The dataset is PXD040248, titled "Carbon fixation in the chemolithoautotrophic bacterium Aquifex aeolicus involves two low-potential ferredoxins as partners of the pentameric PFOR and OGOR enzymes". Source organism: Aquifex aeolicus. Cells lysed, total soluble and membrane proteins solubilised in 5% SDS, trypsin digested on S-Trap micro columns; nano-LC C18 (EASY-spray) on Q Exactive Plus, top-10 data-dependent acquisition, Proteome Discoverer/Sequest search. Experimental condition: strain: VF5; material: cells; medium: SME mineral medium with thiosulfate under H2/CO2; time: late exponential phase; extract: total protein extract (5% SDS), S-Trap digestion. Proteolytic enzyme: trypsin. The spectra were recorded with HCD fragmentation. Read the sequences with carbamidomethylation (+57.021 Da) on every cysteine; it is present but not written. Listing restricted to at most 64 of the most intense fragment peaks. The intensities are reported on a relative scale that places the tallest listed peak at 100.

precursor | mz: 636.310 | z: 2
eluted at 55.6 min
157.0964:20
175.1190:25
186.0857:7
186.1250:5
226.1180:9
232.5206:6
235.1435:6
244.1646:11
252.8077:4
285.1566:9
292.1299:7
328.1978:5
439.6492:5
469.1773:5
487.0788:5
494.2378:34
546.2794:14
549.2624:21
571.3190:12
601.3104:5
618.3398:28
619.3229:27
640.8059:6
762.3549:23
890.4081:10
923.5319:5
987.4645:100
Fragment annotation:
987.4645 → y8
494.2378 → y8²⁺
175.1190 → y1
762.3549 → y6
549.2624 → y9-H2O²⁺
157.0964 → b2
546.2794 → y4
890.4081 → y7
226.1180 → int QP
285.1566 → b3
186.0857 → int AN
Putative IDs:
  GVQPQSEANWR [0.99]
Monoisotopic mass: 1270.6054 Da
Intensity explained: 66%
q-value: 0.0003
Protein: Elongation factor G (fusA, O66428)
Protein's organism: Aquifex aeolicus
Precursor neutral mass: 1270.605 Da
Residues whose order the peaks leave open: G1-V2, S6-E7, A8-W10